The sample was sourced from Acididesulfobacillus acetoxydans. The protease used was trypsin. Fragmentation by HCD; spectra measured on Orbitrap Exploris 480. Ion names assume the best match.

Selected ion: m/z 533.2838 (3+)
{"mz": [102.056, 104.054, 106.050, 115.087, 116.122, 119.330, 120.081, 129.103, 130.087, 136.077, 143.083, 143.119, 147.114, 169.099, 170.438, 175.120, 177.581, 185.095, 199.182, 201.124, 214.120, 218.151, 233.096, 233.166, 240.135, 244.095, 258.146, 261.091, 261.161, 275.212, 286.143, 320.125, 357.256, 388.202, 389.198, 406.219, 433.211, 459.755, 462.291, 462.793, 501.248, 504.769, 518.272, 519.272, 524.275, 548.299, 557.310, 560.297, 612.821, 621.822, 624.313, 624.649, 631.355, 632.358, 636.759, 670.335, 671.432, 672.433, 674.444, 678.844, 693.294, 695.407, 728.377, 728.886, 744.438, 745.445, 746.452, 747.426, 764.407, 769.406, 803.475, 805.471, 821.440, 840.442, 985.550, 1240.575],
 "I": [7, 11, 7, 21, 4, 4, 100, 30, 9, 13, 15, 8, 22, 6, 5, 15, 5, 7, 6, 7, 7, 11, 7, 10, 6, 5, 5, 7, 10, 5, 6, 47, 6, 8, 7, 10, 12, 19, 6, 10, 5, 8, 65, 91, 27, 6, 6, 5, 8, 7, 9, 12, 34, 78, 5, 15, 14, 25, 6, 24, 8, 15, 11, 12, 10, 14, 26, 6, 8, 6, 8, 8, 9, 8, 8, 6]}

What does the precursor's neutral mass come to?
It comes to 1596.830 Da, via (m/z − 1.00728) × 3.

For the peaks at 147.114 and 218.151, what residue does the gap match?
The interval measures 71.037 and matches alanine (A), residue mass 71.037.

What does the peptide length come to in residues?
It contains 14 residues.

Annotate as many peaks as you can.
147.114 y1 +K, 218.151 y2 +A, 985.550 y8, 557.310 y9 2+ +Q, 621.822 y10 2+ +E, 678.844 y11 2+ +N, 728.377 y12 2+ +V, 143.083 b2 +AA, 129.103 y1-H2O, 130.087 y1-NH3, 201.124 y2-NH3, 548.299 y9-H2O 2+, 612.821 y10-H2O 2+, 670.335 y11-NH3 2+, 115.087 a2, 102.056 Imm-E, 120.081 Imm-F, 136.077 Imm-Y

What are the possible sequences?
AAVNEQTYKDFLAK
Confidence: 0.99
Another precursor seems to contribute: GDFLLGQGTR (2+, m/z 532.28): 175.120 y1, 320.125 b3, 433.211 b4, 518.272 y5, 631.355 y6, 744.438 y7